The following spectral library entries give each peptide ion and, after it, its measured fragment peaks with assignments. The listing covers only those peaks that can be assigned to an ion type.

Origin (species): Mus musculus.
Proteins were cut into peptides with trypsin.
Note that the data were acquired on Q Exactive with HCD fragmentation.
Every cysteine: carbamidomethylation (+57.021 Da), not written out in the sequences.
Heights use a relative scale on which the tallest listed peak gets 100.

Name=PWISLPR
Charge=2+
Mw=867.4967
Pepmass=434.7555
| mass/charge | RelativeIntensity | ion |
| --- | --- | --- |
| 70.066 | 100 | imm(P) |
| 86.097 | 93 | imm(L/I) |
| 159.092 | 12 | imm(W) |
| 175.119 | 6 | y1 |
| 201.123 | 6 | int IS |
| 255.146 | 16 | y2-NH3 |
| 256.144 | 39 | a2 |
| 272.173 | 7 | y2 |
| 284.139 | 36 | b2 |
| 368.232 | 2 | y3-NH3 |
| 377.714 | 3 | y6-NH3++ |
| 385.260 | 2 | y3 |
| 472.287 | 28 | y4 |
| 585.371 | 45 | y5 |
| 771.452 | 13 | y6 |
P(correct): 90%

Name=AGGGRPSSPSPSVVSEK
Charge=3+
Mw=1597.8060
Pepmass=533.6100
| mass/charge | RelativeIntensity | ion |
| --- | --- | --- |
| 129.066 | 21 | b2 |
| 129.102 | 29 | y1-H2O |
| 130.086 | 18 | y1-NH3 |
| 147.113 | 32 | y1 |
| 157.097 | 23 | int PS-CO |
| 167.081 | 11 | int PS-H2O |
| 185.092 | 32 | int PS |
| 266.150 | 13 | int PSV-H2O |
| 284.160 | 19 | int PSV |
| 363.185 | 42 | y3 |
| 373.208 | 60 | y7++ |
| 384.192 | 16 | b9++ |
| 399.210 | 9 | b5 |
| 427.710 | 8 | b10++ |
| 462.253 | 24 | y4 |
| 465.250 | 9 | y9++ |
| 561.322 | 15 | y5 |
| 583.294 | 10 | b7 |
| 642.330 | 28 | a8 |
| 648.356 | 37 | y6 |
| 652.318 | 41 | b8-H2O |
| 670.327 | 75 | b8 |
| 735.877 | 30 | y15++ |
| 745.407 | 100 | y7 |
| 755.384 | 11 | y16-H2O++ |
| 755.888 | 15 | y16-H2O++ M+1 |
| 764.391 | 39 | y16++ |
| 826.418 | 18 | a10 |
| 832.439 | 12 | y8 |
| 836.396 | 17 | b10-H2O |
| 854.413 | 43 | b10 |
| 929.499 | 12 | y9 |
P(correct): 99%

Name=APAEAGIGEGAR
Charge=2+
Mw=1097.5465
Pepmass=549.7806
| mass/charge | RelativeIntensity | ion |
| --- | --- | --- |
| 84.045 | 18 | imm(E-H2O) |
| 86.097 | 100 | imm(L/I) |
| 102.055 | 22 | imm(E) |
| 112.087 | 10 | imm(R-NH3) |
| 141.103 | 43 | a2 |
| 169.097 | 56 | b2 |
| 175.119 | 43 | y1 |
| 240.134 | 21 | b3 |
| 242.148 | 13 | int AGI |
| 298.140 | 27 | int PAE |
| 303.178 | 11 | y3 |
| 369.175 | 14 | b4 |
| 489.241 | 16 | y5 |
| 514.262 | 41 | y11++ |
| 659.343 | 29 | y7 |
| 730.386 | 30 | y8 |
| 859.421 | 16 | y9 |
| 930.460 | 27 | y10 |
P(correct): 99%

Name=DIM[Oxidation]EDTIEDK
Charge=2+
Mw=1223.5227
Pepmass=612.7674
| mass/charge | RelativeIntensity | ion |
| --- | --- | --- |
| 86.097 | 49 | imm(L/I) |
| 88.040 | 8 | a1 |
| 102.056 | 3 | imm(E) |
| 129.102 | 11 | y1-H2O |
| 130.086 | 7 | y1-NH3 |
| 147.113 | 18 | y1 |
| 201.123 | 100 | a2 |
| 229.118 | 21 | b2 |
| 249.090 | 5 | int M[Oxidation]E-CO |
| 259.073 | 3 | int M[Oxidation]E-H2O |
| 262.139 | 21 | y2 |
| 277.085 | 8 | int M[Oxidation]E |
| 373.174 | 13 | y3-H2O |
| 376.153 | 10 | b3 |
| 391.182 | 10 | y3 |
| 392.112 | 4 | int M[Oxidation]ED |
| 466.714 | 19 | y8-CH4SO++ |
| 489.704 | 4 | y8-H2O++ |
| 490.199 | 5 | y8-NH3++ |
| 498.715 | 16 | y8++ |
| 504.263 | 5 | y4 |
| 580.769 | 10 | precursor-CH4SO++ |
| 605.314 | 10 | y5 |
| 720.336 | 17 | y6 |
| 831.365 | 4 | y7-H2O |
| 849.379 | 24 | y7 |
| 932.425 | 9 | y8-CH4SO |
| 996.418 | 23 | y8 |
P(correct): 99%

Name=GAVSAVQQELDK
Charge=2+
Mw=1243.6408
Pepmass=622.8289
| mass/charge | RelativeIntensity | ion |
| --- | --- | --- |
| 86.097 | 100 | imm(L/I) |
| 101.071 | 42 | a2 |
| 129.066 | 35 | b2 |
| 129.102 | 50 | y1-H2O |
| 130.086 | 35 | y1-NH3 |
| 131.082 | 15 | int SA-CO |
| 143.118 | 17 | int AV-CO |
| 147.113 | 82 | y1 |
| 159.077 | 19 | int SA |
| 169.097 | 18 | int VS-H2O |
| 171.113 | 22 | int AV |
| 187.108 | 35 | int VS |
| 200.139 | 23 | a3 |
| 228.134 | 59 | b3 |
| 240.134 | 20 | int AVS-H2O |
| 258.144 | 29 | int AVS |
| 262.140 | 27 | y2 |
| 297.156 | 17 | b4-H2O |
| 315.166 | 17 | b4 |
| 368.194 | 27 | b5-H2O |
| 375.225 | 18 | y3 |
| 386.205 | 30 | b5 |
| 504.268 | 27 | y4 |
| 615.297 | 15 | y5-NH3 |
| 632.319 | 31 | y5 |
| 742.368 | 14 | y6-H2O |
| 743.361 | 42 | y6-NH3 |
| 760.381 | 54 | y6 |
| 859.447 | 68 | y7 |
| 930.490 | 50 | y8 |
| 1017.524 | 85 | y9 |
P(correct): 99%

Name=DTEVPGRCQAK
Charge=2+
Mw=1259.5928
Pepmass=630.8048
| mass/charge | RelativeIntensity | ion |
| --- | --- | --- |
| 102.055 | 15 | imm(E) |
| 129.102 | 16 | y1-H2O |
| 130.087 | 7 | y1-NH3 |
| 147.113 | 14 | y1 |
| 189.087 | 12 | a2 |
| 199.071 | 32 | b2-H2O |
| 201.123 | 8 | y2-NH3 |
| 217.082 | 20 | b2 |
| 218.150 | 5 | y2 |
| 229.118 | 4 | int EV |
| 231.097 | 7 | int TE |
| 328.113 | 65 | b3-H2O |
| 346.124 | 50 | b3 |
| 408.710 | 38 | y7++ |
| 417.197 | 3 | a4 |
| 445.194 | 4 | b4 |
| 458.245 | 12 | y8++ |
| 522.767 | 4 | y9++ |
| 573.289 | 13 | y10++ |
| 599.270 | 4 | b6 |
| 622.295 | 6 | precursor-NH3++ |
| 670.309 | 5 | int PGRCQA |
| 719.359 | 4 | y6 |
| 799.391 | 9 | y7-NH3 |
| 816.413 | 100 | y7 |
| 915.478 | 9 | y8 |
| 1044.514 | 4 | y9 |
P(correct): 99%